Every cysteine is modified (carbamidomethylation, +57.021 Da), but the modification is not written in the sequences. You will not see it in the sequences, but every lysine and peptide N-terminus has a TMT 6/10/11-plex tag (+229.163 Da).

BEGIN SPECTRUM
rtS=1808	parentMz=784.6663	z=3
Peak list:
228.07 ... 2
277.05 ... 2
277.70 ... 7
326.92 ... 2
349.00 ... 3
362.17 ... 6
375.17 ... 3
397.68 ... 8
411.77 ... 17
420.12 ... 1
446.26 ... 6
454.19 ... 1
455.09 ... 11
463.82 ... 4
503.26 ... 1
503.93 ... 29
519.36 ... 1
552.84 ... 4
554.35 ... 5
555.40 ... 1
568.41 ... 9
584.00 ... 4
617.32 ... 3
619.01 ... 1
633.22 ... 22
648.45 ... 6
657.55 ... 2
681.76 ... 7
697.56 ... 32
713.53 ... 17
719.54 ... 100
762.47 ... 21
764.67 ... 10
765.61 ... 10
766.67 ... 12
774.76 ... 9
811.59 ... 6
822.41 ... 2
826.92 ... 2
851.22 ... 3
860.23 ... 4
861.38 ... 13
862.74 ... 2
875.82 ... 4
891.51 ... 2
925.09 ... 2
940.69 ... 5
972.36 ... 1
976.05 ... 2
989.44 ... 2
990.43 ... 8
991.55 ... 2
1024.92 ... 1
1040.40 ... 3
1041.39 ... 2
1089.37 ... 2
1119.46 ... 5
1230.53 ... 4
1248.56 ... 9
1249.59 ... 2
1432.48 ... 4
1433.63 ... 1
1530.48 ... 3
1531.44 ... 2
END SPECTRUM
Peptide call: RS[Phospho]VAVS[Phospho]DEEEVEEEAER - confident, 99%
Modified residues: phosphorylation on S2 and phosphorylation on S6 | Calculated monoisotopic mass: 2350.9770 Da | Explained intensity: 59% | Cleavages seen: 12 of 16 | Precursor neutral mass: 2350.977 Da
Identified fragments:
- b2-H3PO4^2+, 228.07
- b3-H3PO4^2+, 277.70
- b4^2+, 362.17
- y3, 375.17
- b5^2+, 411.77
- b6-H3PO4^2+, 446.26
- b7-H3PO4^2+, 503.93
- b7^2+, 552.84
- b3-H3PO4, 554.35
- b3-H3PO4 13C, 555.40
- b8-H3PO4^2+, 568.41
- b8^2+, 617.32
- y5, 633.22
- b9^2+, 681.76
- b10-H3PO4^2+, 697.56
- y6, 762.47
- y12^2+, 765.61
- y13-H3PO4^2+, 766.67
- b12-H3PO4^2+, 811.59
- b5, 822.41
- b12^2+, 860.23
- y7, 861.38
- b13-H3PO4^2+, 875.82
- b13^2+, 925.09
- b14-H3PO4^2+, 940.69
- b6, 989.44
- y8, 990.43
- y8 13C, 991.55
- b16-H3PO4^2+, 1040.40
- b16^2+, 1089.37
- y9, 1119.46
- y10-H2O, 1230.53
- y10, 1248.56
- y10 13C, 1249.59
- y12-H3PO4, 1432.48
- y12-H3PO4 13C, 1433.63
- y12, 1530.48
- y12 13C, 1531.44

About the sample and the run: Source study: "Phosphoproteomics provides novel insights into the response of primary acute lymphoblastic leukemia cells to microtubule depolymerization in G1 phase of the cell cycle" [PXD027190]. The sample comes from Homo sapiens. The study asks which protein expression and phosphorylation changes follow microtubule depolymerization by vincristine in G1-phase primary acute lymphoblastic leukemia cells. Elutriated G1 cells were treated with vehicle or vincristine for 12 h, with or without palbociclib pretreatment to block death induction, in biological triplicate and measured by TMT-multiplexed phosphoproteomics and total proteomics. Recorded for this sample: strain: ALL-5 primary acute lymphoblastic leukemia cells; material: cells (G1 phase, elutriated); health: acute lymphoblastic leukemia; medium: Iscove's Modified Dulbecco's Medium with supplements; extract: phosphopeptide enriched (TiO2 and Fe-NTA). The enzyme used for digestion was trypsin. MS/MS acquired on Orbitrap Fusion Lumos. Fragment tolerance: 0.5 m/z.